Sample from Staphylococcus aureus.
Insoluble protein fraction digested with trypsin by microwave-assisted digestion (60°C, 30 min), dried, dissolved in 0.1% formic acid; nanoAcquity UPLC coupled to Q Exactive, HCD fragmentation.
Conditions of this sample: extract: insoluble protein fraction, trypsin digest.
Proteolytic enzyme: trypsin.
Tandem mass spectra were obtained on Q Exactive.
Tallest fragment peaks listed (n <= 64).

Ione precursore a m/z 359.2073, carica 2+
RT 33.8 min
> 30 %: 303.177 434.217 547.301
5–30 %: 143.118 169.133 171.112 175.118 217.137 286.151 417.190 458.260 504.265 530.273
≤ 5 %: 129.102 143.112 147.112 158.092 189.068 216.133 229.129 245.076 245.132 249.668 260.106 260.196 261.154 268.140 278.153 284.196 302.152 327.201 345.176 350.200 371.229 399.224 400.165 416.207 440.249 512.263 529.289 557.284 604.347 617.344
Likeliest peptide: GLLMGAR
How sure: firm
Mods: none; Precursor mass error: -0.4 ppm; Matched intensity: 85%; Backbone bonds with an ion: 4 of 6; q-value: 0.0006; Protein match: Uncharacterized protein SAV1226 (SAV1226, Q99UP2); Observed mass: 716.400 Da; Stretches of unproven order: G1-L2, G5-A6
Fragment annotation:
* 175.118 = y(1)
* 303.177 = y(3)
* 434.217 = y(4)
* 547.301 = y(5)
* 171.112 = b(2)
* 284.196 = b(3)
* 158.092 = y(1)-NH3
* 229.129 = y(2)-NH3
* 286.151 = y(3)-NH3
* 416.207 = y(4)-H2O
* 417.190 = y(4)-NH3
* 530.273 = y(5)-NH3
* 143.118 = a(2)
* 350.200 = parent-H2O^2
* 189.068 = int MG
* 217.137 = int LM-CO
* 245.132 = int LM
* 260.106 = int MGA
* 302.152 = int LMG